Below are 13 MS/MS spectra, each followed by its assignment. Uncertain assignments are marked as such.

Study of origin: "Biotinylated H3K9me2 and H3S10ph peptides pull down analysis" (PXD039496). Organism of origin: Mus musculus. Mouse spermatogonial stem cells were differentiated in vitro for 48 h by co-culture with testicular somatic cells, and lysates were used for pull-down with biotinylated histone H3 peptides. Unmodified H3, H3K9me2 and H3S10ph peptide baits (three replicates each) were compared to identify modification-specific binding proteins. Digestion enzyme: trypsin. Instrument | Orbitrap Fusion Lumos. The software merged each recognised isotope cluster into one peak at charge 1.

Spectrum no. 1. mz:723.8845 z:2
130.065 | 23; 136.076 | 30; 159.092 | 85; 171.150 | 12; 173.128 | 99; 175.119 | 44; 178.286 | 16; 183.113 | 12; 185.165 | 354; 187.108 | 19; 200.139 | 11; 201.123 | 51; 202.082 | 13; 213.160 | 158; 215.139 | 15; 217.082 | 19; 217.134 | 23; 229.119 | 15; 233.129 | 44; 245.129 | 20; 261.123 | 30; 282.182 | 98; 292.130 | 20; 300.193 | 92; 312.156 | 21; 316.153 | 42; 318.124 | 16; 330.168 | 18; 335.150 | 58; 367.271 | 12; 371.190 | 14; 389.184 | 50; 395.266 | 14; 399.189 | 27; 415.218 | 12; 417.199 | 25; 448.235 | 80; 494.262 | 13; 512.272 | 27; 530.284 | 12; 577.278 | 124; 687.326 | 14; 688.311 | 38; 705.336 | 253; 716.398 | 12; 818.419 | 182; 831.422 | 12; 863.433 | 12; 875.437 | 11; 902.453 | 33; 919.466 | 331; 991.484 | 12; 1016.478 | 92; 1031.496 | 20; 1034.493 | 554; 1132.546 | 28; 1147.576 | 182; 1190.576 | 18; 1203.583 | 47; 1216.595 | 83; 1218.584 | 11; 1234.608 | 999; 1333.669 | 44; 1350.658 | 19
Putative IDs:
- LVSLDTLQELC[Carbamidomethyl]R - 99%
Elemental formula: C61H107N17O21S
Bonds covered: 11 of 11
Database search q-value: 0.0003
From protein: Histone-lysine N-methyltransferase SUV39H2 (Suv39h2, Q9EQQ0)
Position in protein: 88-99
Taxon: Mus musculus
Peptide ends: one end was not made by the enzyme
Order taken from the database: none
Labelled peaks: 175.119 = y1 | 335.150 = y2 | 448.235 = y3 | 577.278 = y4 | 705.336 = y5 | 818.419 = y6 | 919.466 = y7 | 1034.493 = y8 | 1147.576 = y9 | 1234.608 = y10 | 1333.669 = y11 | 213.160 = b2 | 300.193 = b3 | 318.124 = y2-NH3 | 687.326 = y5-H2O | 688.311 = y5-NH3 | 1016.478 = y8-H2O | 1216.595 = y10-H2O | 282.182 = b3-H2O | 395.266 = b4-H2O | 185.165 = a2 | 173.128 = int. SL-CO | 183.113 = int. SL-H2O | 187.108 = int. VS | 201.123 = int. SL | 215.139 = int. TL | 217.082 = int. DT | 229.119 = int. LD | 312.156 = int. LDT-H2O | 316.153 = int. SLD | 330.168 = int. LDT | 371.190 = int. LQE | 415.218 = int. VSLD | 417.199 = int. SLDT

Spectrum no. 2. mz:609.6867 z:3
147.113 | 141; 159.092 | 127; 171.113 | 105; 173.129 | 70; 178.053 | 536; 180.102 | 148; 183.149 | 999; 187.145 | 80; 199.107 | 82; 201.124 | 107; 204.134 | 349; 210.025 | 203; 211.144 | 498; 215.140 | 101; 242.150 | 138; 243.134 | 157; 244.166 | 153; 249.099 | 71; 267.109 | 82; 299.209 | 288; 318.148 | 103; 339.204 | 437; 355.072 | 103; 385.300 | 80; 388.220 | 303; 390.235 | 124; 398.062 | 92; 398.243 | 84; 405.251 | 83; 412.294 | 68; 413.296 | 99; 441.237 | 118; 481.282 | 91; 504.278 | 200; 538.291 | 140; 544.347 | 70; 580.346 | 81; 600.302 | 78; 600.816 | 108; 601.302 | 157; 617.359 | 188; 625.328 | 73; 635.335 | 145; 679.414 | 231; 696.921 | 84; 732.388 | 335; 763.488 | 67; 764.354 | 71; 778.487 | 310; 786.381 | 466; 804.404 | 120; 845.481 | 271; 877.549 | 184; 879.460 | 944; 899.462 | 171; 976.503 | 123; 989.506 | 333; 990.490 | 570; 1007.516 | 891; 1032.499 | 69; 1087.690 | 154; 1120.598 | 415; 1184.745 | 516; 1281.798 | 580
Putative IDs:
- KVPKGVPLQFDINSVGK via the M+1 peak - 90%
Elemental formula: C84H140N22O23
Bonds covered: 9 of 16
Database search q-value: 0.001
From protein: UAP56-interacting factor (Fyttd1, Q91Z49)
Position in protein: 268-284
Taxon: Mus musculus
Order taken from the database: K1-P7, S14-V15
Labelled peaks: 147.113 = y1 | 204.134 = y2 | 390.235 = y4 | 504.278 = y5 | 617.359 = y6 | 732.388 = y7 | 879.460 = y8 | 1007.516 = y9 | 1120.598 = y10 | 989.506 = y9-H2O | 990.490 = y9-NH3 | 600.816 = y11-NH3^2 | 211.144 = b2-NH3 | 339.204 = int. PLQ | 601.302 = int. PLQFD

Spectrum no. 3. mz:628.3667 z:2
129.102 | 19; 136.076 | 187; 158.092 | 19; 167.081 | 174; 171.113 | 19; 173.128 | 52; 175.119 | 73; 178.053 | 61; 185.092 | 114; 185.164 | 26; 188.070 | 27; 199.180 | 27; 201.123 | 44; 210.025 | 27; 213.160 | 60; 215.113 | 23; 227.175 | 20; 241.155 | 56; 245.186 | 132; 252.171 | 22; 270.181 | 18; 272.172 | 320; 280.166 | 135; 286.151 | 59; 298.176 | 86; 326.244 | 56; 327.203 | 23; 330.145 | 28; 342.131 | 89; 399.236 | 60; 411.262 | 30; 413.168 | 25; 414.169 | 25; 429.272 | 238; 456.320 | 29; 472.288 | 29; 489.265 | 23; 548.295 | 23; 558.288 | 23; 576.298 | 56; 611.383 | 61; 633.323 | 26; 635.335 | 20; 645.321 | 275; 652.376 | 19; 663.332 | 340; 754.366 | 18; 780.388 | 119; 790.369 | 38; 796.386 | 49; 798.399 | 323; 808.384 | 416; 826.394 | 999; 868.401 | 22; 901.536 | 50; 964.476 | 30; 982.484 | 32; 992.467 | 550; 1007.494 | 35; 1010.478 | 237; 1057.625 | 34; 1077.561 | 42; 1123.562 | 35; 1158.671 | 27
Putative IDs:
- PTGVSSAVTPVLK - 40%
- PTVGSSAVTPVLK - 10%
- other - 50%
Labelled peaks (best match): 456.320 = y4 | 901.536 = y9 | 1057.625 = y11 | 1158.671 = y12 | 129.102 = y1-H2O | 399.236 = y8-NH3^2 | 171.113 = a2

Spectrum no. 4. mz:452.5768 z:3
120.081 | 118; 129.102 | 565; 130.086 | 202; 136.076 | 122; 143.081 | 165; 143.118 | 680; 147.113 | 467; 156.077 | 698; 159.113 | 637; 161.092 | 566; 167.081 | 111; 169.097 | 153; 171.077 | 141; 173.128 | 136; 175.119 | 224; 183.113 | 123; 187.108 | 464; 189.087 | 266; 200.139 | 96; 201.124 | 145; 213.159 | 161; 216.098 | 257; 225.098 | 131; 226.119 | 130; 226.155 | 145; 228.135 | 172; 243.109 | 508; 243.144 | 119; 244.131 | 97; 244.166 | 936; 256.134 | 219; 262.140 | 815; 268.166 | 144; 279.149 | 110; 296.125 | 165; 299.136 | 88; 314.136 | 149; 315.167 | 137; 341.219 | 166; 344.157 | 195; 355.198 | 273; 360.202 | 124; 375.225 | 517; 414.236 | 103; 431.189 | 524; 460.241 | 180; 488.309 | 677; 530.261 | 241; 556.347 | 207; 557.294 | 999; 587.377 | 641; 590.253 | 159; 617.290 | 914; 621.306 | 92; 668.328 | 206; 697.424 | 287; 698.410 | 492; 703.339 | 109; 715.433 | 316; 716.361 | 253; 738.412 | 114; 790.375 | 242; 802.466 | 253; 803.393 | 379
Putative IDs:
- [Carbamidomethyl]-LKDGLSQPSEPK - 65%
- other - 35%
Labelled peaks: 147.113 = y1 | 244.166 = y2 | 187.108 = y3^2 | 460.241 = y4 | 557.294 = y5 | 279.149 = y5^2 | 414.236 = b3 | 129.102 = y1-H2O | 130.086 = y1-NH3 | 226.155 = y2-H2O | 355.198 = y3-H2O | 668.328 = y6-NH3 | 143.118 = a1 | 296.125 = int. PSE-H2O | 314.136 = int. PSE

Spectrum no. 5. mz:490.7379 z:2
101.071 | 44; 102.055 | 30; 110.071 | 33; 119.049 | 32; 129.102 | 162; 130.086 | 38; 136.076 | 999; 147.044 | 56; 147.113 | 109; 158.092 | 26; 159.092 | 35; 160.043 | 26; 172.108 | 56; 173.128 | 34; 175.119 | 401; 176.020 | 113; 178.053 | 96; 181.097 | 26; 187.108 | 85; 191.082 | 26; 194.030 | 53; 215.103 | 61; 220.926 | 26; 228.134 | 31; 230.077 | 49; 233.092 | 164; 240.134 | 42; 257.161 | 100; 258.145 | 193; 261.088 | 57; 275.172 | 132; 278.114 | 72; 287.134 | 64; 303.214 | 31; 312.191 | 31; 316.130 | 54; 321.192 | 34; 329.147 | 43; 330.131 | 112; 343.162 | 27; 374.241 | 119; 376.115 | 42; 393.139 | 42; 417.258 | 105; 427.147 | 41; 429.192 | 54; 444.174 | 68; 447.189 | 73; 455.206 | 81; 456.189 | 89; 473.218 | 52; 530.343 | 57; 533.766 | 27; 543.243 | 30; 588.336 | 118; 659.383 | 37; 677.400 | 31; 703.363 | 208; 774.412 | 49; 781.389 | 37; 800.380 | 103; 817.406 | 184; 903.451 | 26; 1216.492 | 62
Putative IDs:
- YNDVDVQK - 99%
Elemental formula: C42H65N11O16
Bonds covered: 6 of 7
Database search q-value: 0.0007
From protein: Deleted in azoospermia-like (Dazl, Q64368)
Position in protein: 88-95
Taxon: Mus musculus
Peptide ends: one end was not made by the enzyme
Order taken from the database: V4-D5
Labelled peaks: 147.113 = y1 | 275.172 = y2 | 374.241 = y3 | 588.336 = y5 | 703.363 = y6 | 817.406 = y7 | 278.114 = b2 | 393.139 = b3 | 129.102 = y1-H2O | 130.086 = y1-NH3 | 257.161 = y2-H2O | 258.145 = y2-NH3 | 800.380 = y7-NH3 | 261.088 = b2-NH3 | 376.115 = b3-NH3 | 187.108 = int. DV-CO | 215.103 = int. DV | 228.134 = int. VQ | 230.077 = int. ND | 329.147 = int. NDV | 330.131 = int. DVD | 343.162 = int. DVQ | 444.174 = int. NDVD | 101.071 = immonium Q | 136.076 = immonium Y

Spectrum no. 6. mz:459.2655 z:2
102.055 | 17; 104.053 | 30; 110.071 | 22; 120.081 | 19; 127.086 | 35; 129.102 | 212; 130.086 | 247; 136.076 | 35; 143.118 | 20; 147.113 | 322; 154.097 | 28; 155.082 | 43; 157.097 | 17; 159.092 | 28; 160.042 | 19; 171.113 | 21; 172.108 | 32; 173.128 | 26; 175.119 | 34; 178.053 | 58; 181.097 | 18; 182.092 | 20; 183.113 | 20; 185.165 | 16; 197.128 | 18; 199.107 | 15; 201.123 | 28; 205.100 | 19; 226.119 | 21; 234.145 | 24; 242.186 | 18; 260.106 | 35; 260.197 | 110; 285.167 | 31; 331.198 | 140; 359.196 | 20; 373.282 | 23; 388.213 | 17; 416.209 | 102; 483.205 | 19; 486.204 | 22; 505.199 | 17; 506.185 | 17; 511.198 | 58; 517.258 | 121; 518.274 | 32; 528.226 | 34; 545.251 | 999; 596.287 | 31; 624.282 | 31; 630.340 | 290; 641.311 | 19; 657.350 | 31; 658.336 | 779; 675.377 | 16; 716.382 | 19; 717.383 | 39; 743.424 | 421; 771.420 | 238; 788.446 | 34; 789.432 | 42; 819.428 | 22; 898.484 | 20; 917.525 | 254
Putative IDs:
- [Carbamidomethyl]-RAMELLK - 60%
- other - 40%
Labelled peaks: 147.113 = y1 | 260.197 = y2 | 373.282 = y3 | 285.167 = b2 | 416.209 = b3 | 545.251 = b4 | 658.336 = b5 | 771.420 = b6 | 129.102 = y1-H2O | 130.086 = y1-NH3 | 242.186 = y2-H2O | 528.226 = b4-NH3 | 641.311 = b5-NH3 | 388.213 = a3 | 517.258 = a4 | 630.340 = a5 | 743.424 = a6 | 917.525 = p | 102.055 = immonium E | 104.053 = immonium M

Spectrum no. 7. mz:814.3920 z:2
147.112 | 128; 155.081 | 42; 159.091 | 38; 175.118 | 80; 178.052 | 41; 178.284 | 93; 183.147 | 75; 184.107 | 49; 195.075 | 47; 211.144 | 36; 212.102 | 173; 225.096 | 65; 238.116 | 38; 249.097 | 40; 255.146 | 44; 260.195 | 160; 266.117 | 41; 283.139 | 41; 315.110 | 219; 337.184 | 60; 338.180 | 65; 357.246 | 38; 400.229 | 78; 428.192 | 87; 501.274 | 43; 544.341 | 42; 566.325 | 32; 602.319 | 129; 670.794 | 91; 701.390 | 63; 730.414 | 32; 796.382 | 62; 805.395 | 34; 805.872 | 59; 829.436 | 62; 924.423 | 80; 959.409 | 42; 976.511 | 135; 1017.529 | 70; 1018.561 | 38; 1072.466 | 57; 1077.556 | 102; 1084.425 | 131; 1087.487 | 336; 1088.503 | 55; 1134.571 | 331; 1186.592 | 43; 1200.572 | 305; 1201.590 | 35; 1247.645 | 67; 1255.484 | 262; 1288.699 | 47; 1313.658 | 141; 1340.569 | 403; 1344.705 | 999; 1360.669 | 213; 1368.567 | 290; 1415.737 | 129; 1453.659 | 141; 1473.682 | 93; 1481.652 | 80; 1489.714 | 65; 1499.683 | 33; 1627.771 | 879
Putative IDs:
- GPC[Carbamidomethyl]IIYNEDNGIIK, carrying a sodium ion in place of a proton (+21.982 Da) at an undetermined site - 90%
From protein: Large ribosomal subunit protein uL4 (Rpl4, Q9D8E6)
Position in protein: 206-219
Taxon: Mus musculus
Labelled peaks: 147.112 = y1 | 260.195 = y2 | 544.341 = y5 | 924.423 = y8 | 1087.487 = y9 | 1200.572 = y10 | 1313.658 = y11 | 1473.682 = y12 | 155.081 = b2 | 315.110 = b3 | 428.192 = b4 | 1084.425 = b9 | 1255.484 = b11 | 1368.567 = b12 | 1481.652 = b13 | 1340.569 = a12 | 1453.659 = a13 | 805.872 = p-NH3^2

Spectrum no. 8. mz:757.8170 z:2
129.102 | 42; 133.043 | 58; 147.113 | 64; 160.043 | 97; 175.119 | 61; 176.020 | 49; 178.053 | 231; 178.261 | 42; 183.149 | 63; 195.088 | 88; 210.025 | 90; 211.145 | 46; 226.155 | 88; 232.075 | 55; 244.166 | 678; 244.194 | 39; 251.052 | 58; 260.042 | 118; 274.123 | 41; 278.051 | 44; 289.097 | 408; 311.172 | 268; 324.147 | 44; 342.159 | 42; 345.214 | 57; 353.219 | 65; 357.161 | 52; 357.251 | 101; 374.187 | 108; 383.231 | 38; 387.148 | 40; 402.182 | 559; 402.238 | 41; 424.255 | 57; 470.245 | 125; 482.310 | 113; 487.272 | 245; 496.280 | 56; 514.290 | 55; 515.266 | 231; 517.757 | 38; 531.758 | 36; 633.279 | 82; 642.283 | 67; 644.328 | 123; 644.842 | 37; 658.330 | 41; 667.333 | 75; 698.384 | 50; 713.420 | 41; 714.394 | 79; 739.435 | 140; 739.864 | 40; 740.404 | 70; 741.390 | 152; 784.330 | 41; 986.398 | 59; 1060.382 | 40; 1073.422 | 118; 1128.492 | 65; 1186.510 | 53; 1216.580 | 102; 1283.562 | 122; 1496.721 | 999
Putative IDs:
- AC[Carbamidomethyl]PLSSDGEC[Carbamidomethyl]AGYK - 85%
- other - 15%
Elemental formula: C61H95N17O24S2
Bonds covered: 6 of 13
Order taken from the database: A1-C2, S6-D7, G8-Y13
Labelled peaks: 147.113 = y1 | 784.330 = y7 | 986.398 = y9 | 1073.422 = y10 | 1186.510 = y11 | 1283.562 = y12 | 642.283 = y12^2 | 232.075 = b2 | 129.102 = y1-H2O | 633.279 = y12-H2O^2 | 133.043 = immonium C(cam)

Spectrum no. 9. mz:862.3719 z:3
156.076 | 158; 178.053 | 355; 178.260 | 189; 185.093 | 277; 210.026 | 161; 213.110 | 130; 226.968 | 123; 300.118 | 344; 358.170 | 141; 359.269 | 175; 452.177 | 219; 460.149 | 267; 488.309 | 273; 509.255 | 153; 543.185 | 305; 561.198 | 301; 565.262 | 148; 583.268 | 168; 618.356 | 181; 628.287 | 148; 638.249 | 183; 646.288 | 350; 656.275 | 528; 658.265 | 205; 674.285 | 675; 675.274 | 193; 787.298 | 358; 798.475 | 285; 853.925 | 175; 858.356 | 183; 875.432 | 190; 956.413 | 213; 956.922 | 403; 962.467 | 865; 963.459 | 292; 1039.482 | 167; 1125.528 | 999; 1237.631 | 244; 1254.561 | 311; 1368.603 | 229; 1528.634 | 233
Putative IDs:
- PSDC[Carbamidomethyl]TLPSAQC[Carbamidomethyl]NEYSEEEELVK - 99%
Elemental formula: C106H165N27O44S2
Bonds covered: 14 of 21
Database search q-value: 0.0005
Order taken from the database: P1-S2, P7-S8, A9-Q10, L20-K22
Labelled peaks: 359.269 = y3 | 488.309 = y4 | 875.432 = y7 | 962.467 = y8 | 1125.528 = y9 | 1254.561 = y10 | 1368.603 = y11 | 1528.634 = y12 | 956.413 = y16^2 | 185.093 = b2 | 300.118 = b3 | 460.149 = b4 | 561.198 = b5 | 674.285 = b6 | 858.356 = b8 | 543.185 = b5-H2O | 656.275 = b6-H2O | 646.288 = a6 | 956.922 = y16^2 13C

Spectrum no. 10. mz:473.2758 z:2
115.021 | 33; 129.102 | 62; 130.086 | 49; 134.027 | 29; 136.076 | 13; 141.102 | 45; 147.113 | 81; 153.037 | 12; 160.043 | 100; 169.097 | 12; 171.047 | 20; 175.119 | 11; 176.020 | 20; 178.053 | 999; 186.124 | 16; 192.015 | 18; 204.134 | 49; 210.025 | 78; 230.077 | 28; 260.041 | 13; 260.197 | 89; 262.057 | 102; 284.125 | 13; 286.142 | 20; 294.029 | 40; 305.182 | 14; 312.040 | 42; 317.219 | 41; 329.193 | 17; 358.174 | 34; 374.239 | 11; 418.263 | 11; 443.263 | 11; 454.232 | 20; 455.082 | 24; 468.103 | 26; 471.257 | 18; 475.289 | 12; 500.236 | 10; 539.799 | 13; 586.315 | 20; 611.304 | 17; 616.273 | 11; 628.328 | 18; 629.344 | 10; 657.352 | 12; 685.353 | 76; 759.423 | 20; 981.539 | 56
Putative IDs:
- VVLEMGGLK - 25%
- KIPGSSDLK via the M+1 peak - 25%
- other - 50%
Labelled peaks (best match): 147.113 = y1 | 260.197 = y2 | 317.219 = y3 | 374.239 = y4 | 629.344 = b6 | 129.102 = y1-H2O | 130.086 = y1-NH3

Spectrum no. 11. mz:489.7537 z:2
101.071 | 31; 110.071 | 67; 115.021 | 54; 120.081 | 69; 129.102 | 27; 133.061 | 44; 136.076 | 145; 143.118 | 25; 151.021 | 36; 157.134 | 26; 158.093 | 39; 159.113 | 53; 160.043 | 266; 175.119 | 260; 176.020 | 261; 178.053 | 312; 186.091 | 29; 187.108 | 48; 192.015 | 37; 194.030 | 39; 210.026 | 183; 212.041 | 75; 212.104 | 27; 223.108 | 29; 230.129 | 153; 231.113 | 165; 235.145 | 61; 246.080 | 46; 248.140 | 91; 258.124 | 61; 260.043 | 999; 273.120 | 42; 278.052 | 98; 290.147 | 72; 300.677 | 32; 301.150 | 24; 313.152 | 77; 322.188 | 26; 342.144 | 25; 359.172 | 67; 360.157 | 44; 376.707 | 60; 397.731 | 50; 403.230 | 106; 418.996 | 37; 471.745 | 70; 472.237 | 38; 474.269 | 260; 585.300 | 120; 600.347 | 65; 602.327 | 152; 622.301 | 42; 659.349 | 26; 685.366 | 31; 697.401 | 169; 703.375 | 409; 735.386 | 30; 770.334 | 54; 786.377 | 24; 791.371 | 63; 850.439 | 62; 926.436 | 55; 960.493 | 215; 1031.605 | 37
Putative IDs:
- QFTQALDR - 99%
Elemental formula: C42H67N13O14
Bonds covered: 7 of 7
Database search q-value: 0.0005
Peptide ends: one end was not made by the enzyme
Order taken from the database: none
Labelled peaks: 175.119 = y1 | 290.147 = y2 | 403.230 = y3 | 474.269 = y4 | 602.327 = y5 | 703.375 = y6 | 850.439 = y7 | 158.093 = y1-NH3 | 273.120 = y2-NH3 | 585.300 = y5-NH3 | 685.366 = y6-H2O | 258.124 = b2-H2O | 359.172 = b3-H2O | 360.157 = b3-NH3 | 786.377 = b7-H2O | 101.071 = a1 | 248.140 = a2 | 301.150 = int. TQA | 120.081 = immonium F

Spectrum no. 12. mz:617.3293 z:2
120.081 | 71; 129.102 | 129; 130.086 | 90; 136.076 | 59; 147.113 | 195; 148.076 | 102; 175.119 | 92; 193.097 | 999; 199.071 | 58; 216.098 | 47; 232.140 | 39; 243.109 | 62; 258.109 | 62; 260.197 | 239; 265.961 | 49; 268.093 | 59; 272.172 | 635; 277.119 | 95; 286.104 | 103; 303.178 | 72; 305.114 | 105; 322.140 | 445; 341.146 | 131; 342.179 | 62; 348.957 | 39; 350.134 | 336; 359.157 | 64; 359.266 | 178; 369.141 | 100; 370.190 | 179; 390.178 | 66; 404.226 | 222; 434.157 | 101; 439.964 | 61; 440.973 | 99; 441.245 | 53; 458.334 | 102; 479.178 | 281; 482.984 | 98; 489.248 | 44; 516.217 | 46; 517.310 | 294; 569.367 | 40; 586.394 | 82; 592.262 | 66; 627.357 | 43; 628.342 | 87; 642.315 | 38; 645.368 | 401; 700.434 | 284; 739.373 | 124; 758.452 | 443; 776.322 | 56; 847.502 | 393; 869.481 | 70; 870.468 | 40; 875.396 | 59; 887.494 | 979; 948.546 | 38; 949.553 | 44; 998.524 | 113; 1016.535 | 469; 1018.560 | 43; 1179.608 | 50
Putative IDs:
- TN[Ammonia-loss]STFNQVVLK - 25%
- other - 75%
Labelled peaks: 147.113 = y1 | 260.197 = y2 | 359.266 = y3 | 458.334 = y4 | 586.394 = y5 | 700.434 = y6 | 847.502 = y7 | 948.546 = y8 | 199.071 = b2 | 286.104 = b3 | 776.322 = b7 | 875.396 = b8 | 129.102 = y1-H2O | 130.086 = y1-NH3 | 569.367 = y5-NH3 | 1018.560 = y9-NH3 | 268.093 = b3-H2O | 369.141 = b4-H2O | 258.109 = a3 | 342.179 = int. NQV | 390.178 = int. FNQ | 441.245 = int. NQVV | 489.248 = int. FNQV | 120.081 = immonium F | 949.553 = y8 13C

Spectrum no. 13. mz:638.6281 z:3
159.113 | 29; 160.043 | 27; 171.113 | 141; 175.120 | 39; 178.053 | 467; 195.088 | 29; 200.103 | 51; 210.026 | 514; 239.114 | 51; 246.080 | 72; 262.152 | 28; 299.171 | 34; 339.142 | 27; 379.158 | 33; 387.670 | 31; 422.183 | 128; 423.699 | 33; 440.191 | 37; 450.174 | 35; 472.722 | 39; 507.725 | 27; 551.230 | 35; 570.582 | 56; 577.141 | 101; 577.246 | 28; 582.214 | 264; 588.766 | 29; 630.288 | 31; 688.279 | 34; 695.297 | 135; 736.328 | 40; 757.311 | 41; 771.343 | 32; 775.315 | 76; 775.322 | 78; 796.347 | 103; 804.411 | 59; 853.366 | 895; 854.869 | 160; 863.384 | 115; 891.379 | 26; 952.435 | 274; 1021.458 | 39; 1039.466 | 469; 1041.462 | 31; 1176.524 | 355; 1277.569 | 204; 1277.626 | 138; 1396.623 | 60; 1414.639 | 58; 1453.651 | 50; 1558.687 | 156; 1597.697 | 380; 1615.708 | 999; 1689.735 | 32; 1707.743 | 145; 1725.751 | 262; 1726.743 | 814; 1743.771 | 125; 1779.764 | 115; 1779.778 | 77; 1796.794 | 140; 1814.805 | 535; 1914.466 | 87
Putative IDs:
- VAQGSGHTHSVGTIC[Carbamidomethyl]C[Carbamidomethyl]SR - 99%
Elemental formula: C75H124N28O27S2
Bonds covered: 17 of 17
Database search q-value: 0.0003
From protein: Transducin beta-like protein 3 (Tbl3, Q8C4J7)
Position in protein: 414-431
Taxon: Mus musculus
Peptide ends: one end was not made by the enzyme
Order taken from the database: none
Labelled peaks: 175.120 = y1 | 262.152 = y2 | 422.183 = y3 | 582.214 = y4 | 695.297 = y5 | 796.347 = y6 | 853.366 = y7 | 952.435 = y8 | 1039.466 = y9 | 1176.524 = y10 | 588.766 = y10^2 | 1277.569 = y11 | 1414.639 = y12 | 736.328 = y13^2 | 1558.687 = y14 | 1615.708 = y15 | 1743.771 = y16 | 1814.805 = y17 | 171.113 = b2 | 299.171 = b3 | 1021.458 = y9-H2O | 630.288 = y11-H2O^2 | 1396.623 = y12-H2O | 1453.651 = y13-H2O | 1597.697 = y15-H2O | 1725.751 = y16-H2O | 1726.743 = y16-NH3 | 863.384 = y16-H2O^2 | 1796.794 = y17-H2O | 472.722 = b10-H2O^2 | 195.088 = int. GH | 200.103 = int. AQ | 239.114 = int. HT | 339.142 = int. GSGH